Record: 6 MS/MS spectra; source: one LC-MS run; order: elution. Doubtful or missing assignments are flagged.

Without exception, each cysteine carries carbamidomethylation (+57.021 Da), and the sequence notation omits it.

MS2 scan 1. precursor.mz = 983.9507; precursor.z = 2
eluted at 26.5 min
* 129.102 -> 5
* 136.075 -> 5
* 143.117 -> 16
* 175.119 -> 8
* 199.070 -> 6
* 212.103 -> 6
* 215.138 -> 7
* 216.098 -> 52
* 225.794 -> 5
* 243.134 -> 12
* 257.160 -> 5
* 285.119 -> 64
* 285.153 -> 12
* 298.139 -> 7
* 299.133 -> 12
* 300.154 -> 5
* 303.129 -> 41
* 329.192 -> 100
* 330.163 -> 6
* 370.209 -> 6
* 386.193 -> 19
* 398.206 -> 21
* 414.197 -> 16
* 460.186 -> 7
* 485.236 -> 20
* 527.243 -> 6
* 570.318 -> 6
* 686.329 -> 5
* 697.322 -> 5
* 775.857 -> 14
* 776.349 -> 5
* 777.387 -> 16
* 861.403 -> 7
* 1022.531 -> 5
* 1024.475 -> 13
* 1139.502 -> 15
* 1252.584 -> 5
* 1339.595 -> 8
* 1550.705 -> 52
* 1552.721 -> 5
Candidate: SQSLPNSLDYTQTSDPGR selected as M+1 [0.80] or SQSLPN(+0.98)SLDYTQTSDPGR [0.10]
The extra dalton could be deamidation or an isotope peak.
Source protein: Regulator of microtubule dynamics protein 3 (RMDN3, Q96TC7)
Matched peaks under the best match:
- y3, 329.19
- b3-H2O, 285.12
- b2, 216.10
- y14, 1550.71
- b3, 303.13
- b4-H2O, 398.21
- y10, 1139.50
- y14++, 775.86
- y9, 1024.48
- int PNS, 299.13
- y1, 175.12
- y8, 861.40
- int PN, 212.10
- int PNSLD, 527.24
- b2-NH3, 199.07
- immonium Y, 136.08
- y11, 1252.58

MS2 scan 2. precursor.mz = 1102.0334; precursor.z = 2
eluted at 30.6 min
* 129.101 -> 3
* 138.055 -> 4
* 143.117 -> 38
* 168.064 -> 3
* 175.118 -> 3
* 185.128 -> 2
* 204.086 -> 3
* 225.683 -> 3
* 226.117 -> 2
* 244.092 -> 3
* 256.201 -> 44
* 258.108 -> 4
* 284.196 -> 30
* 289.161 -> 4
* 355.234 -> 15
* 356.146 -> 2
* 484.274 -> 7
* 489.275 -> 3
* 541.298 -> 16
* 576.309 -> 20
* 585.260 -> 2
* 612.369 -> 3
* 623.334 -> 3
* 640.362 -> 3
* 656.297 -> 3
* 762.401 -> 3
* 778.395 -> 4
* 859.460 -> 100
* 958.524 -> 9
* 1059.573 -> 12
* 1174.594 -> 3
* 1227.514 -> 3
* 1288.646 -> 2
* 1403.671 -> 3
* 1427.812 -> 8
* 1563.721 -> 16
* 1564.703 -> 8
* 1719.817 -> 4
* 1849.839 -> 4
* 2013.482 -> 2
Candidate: (+43.01)-LLAEGICDNDTVPSVSSINR [0.99]
Modifications: carbamylation on the N-terminus; Bonds covered: 12 of 19; Source protein: Paired box protein Pax-2 (PAX2, Q02962)
Matched peaks:
- y8, 859.46
- y5, 576.31
- y14, 1563.72
- y10, 1059.57
- y9, 958.52
- int AEG, 258.11
- y2, 289.16
- a1, 129.10
- y1, 175.12
- y13, 1403.67
- a6, 612.37
- b11-H2O, 1227.51
- y7, 762.40
- y4, 489.28
- b6, 640.36
- y11, 1174.59
- int LA, 185.13
- y12, 1288.65

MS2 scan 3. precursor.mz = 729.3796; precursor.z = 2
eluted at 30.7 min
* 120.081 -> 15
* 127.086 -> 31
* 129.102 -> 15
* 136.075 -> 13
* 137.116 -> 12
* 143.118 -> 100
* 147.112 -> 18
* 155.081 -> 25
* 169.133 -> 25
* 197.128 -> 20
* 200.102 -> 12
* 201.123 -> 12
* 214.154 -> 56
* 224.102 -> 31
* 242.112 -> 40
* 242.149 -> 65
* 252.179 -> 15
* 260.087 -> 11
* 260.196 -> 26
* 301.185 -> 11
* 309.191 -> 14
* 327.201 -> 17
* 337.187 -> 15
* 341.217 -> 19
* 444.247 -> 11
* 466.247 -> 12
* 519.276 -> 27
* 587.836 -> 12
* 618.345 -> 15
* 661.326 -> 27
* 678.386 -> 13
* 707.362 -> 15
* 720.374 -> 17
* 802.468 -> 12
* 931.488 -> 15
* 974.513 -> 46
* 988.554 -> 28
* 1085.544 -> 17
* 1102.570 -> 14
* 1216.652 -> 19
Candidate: GPSLQGDLAVSGDIK selected as M+1 [0.55] or GPSLQ(+0.98)GDLAVSGDIK [0.30]
The extra dalton could be deamidation or an isotope peak.
Source protein: Neuroblast differentiation-associated protein AHNAK (AHNAK, Q09666)
Matched peaks under the best match:
- y10, 974.51
- b3, 242.11
- b3-H2O, 224.10
- a2, 127.09
- y5, 519.28
- y2, 260.20
- b2, 155.08
- y1, 147.11
- y11-NH3, 1085.54
- prec-NH3++, 720.37
- b4-H2O, 337.19
- y6, 618.35
- y1-H2O, 129.10
- y11, 1102.57
- y8, 802.47
- int SGD, 260.09

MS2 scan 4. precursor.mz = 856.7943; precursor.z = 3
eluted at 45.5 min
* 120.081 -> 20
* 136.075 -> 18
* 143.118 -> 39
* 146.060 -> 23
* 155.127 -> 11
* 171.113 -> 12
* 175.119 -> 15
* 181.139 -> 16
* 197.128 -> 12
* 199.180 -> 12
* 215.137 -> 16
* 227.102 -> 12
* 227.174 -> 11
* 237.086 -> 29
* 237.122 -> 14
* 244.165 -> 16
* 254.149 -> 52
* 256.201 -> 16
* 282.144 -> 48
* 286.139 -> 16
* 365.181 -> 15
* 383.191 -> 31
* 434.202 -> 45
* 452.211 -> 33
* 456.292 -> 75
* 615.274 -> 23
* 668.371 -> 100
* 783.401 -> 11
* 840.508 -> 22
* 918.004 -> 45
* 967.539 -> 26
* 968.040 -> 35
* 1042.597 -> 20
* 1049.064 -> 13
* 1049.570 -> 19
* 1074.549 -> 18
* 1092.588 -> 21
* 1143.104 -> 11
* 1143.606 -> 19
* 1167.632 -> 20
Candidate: (+42.01)-QLTSYVGSVRPLVTELDPDAPIR [0.90]
Modifications: acetylation on the N-terminus; Bonds covered: 9 of 22; Source protein: Nuclear pore complex protein Nup107 (NUP107, P57740)
Matched peaks:
- y6, 668.37
- y4, 456.29
- y17++, 918.00
- y18++ isotope, 968.04
- y18++, 967.54
- y20++, 1092.59
- y19++ isotope, 1049.57
- y21++ isotope, 1143.61
- immonium Y, 136.08
- y1, 175.12
- y19++, 1049.06
- y7, 783.40
- y21++, 1143.10

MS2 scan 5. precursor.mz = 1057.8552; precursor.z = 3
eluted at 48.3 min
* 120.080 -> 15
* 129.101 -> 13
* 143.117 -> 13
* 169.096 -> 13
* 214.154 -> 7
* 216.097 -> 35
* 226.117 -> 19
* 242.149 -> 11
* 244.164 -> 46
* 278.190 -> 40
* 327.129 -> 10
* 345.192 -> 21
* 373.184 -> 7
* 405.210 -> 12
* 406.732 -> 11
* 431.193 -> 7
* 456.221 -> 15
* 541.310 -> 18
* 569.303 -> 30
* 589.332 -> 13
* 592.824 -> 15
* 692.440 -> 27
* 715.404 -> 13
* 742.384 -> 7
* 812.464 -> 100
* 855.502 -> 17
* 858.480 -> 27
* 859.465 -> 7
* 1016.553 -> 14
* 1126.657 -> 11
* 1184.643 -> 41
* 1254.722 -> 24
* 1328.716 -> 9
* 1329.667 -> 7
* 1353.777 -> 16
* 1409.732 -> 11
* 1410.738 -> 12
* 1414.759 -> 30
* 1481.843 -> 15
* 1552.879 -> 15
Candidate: SQNPDPFADLGDLSSGLQGSPAGFPPGGFIPK selected as M+1 [0.60]
Matched peaks:
- y8, 812.46
- y2, 244.16
- y12, 1184.64
- b2, 216.10
- int PPGGFI, 569.30
- int PAG, 226.12
- y12++, 592.82
- int PPGGF, 456.22
- immonium F, 120.08
- y10, 1016.55
- y7, 715.40
- y1-H2O, 129.10
- y8++, 406.73
- int NPD, 327.13
- int PAGF, 373.18
- int DPFA, 431.19

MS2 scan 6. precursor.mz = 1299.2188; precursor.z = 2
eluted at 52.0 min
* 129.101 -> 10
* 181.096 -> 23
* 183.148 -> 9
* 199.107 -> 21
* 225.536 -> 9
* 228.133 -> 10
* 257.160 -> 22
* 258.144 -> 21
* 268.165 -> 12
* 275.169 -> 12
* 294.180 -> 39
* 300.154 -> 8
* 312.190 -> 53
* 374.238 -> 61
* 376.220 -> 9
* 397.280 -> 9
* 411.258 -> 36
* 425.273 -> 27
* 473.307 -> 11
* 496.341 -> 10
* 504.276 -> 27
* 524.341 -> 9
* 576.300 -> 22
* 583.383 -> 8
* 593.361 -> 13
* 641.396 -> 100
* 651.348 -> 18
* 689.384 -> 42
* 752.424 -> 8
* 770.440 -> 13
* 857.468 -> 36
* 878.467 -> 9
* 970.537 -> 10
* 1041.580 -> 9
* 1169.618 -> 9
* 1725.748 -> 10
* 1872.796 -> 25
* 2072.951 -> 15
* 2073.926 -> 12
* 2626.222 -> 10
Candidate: IYVAELIQQLQQQALSEPAVVQK selected as M+1 [0.45] or IYVAELIQQ(+0.98)LQQQALSEPAVVQK [0.10] or IYVAELIQ(+0.98)QLQQQALSEPAVVQK [0.10] or IYVAELIQQLQ(+0.98)QQALSEPAVVQK [0.10]
Matched peaks under the best match:
- y6, 641.40
- y3, 374.24
- b6, 689.38
- y8, 857.47
- b5, 576.30
- y2-H2O, 257.16
- y2-NH3, 258.14
- y7, 770.44
- y2, 275.17
- int PAV, 268.17
- y4, 473.31
- int VQ, 228.13
- y1-H2O, 129.10
- b3, 376.22
- y10, 1041.58
- int VAE, 300.15
- y7-H2O, 752.42

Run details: organism=Homo sapiens. Primary human proximal tubular epithelial cells treated with hormones; lysates mixed with heavy SILAC spike-in standard, digested, fractionated (about 9 fractions per sample), analysed by LC-MS/MS on a Q Exactive. Recorded for this sample: material: primary proximal tubular epithelial cells; method: SILAC spike-in (heavy reference), Q Exactive. The method of fragmentation was HCD.